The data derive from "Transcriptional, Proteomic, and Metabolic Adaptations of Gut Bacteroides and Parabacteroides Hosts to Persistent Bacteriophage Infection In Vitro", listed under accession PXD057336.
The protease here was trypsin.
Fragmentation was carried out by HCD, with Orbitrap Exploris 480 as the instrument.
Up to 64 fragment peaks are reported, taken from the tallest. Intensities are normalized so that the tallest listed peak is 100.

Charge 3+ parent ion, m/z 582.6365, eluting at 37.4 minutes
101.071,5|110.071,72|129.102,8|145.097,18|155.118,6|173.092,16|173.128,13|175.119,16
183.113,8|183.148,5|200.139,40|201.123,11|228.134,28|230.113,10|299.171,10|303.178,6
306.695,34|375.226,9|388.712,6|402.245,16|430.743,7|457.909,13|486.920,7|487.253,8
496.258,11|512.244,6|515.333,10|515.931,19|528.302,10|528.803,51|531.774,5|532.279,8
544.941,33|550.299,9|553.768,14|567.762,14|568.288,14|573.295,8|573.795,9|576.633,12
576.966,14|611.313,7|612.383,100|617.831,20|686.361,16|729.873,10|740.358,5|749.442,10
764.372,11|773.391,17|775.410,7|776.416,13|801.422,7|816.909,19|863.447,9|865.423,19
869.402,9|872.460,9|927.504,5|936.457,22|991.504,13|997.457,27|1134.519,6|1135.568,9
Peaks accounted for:
612.383 → y5
110.071 → imm H
306.695 → y5++
544.941 → y14+++
997.457 → b9
617.831 → y10++
816.909 → y14++
515.931 → y13+++
773.391 → y13++
402.245 → y3
175.119 → y1
686.361 → y11++
576.966 → precursor-NH3+++
567.762 → b10++
173.128 → a2
576.633 → precursor-H2O+++
201.123 → b2
749.442 → y6
515.333 → y4
729.873 → y12++
869.402 → b8
375.226 → y6++
183.113 → b2-H2O
611.313 → b6
430.743 → y7-NH3++
486.920 → y12+++
512.244 → b5
303.178 → y2
1134.519 → b10
101.071 → imm Q
740.358 → b7
First choice: LSSSHVEEQHPIVQR - 99%
Modifications: none
Formula: C74H120N24O25
Precursor error: +1.2 ppm
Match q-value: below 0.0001
Observed mass: 1744.888 Da
Order taken from the database: none
Probable co-eluting peptide: NLATSQM(ox)VQR (2+, m/z 582.30): b2 228.134, b3 299.171, b5 487.253, y6 764.372, y7 865.423, y8 936.457